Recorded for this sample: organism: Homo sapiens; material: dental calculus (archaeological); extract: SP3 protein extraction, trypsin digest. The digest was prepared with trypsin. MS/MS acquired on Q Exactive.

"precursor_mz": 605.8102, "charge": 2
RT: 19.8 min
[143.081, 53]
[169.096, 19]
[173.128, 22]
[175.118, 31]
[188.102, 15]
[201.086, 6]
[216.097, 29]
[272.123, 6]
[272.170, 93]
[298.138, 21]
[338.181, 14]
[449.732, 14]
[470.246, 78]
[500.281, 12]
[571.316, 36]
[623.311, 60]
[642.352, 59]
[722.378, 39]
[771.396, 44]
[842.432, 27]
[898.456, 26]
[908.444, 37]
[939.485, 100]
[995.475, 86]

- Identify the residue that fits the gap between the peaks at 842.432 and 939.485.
  The difference is 97.053, which corresponds to proline (P), residue mass 97.053.

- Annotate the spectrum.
  939.485 y9, 272.170 y2, 470.246 y9²⁺, 642.352 y6, 143.081 b2, 771.396 y7, 571.316 y5, 175.118 y1, 842.432 y8, 298.138 int. AEP, 169.096 int. PA, 500.281 y4, 201.086 int. AE, 272.123 b3

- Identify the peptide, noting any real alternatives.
  AAEPAEAAVEPR
Match confidence: 99%
Next best: none found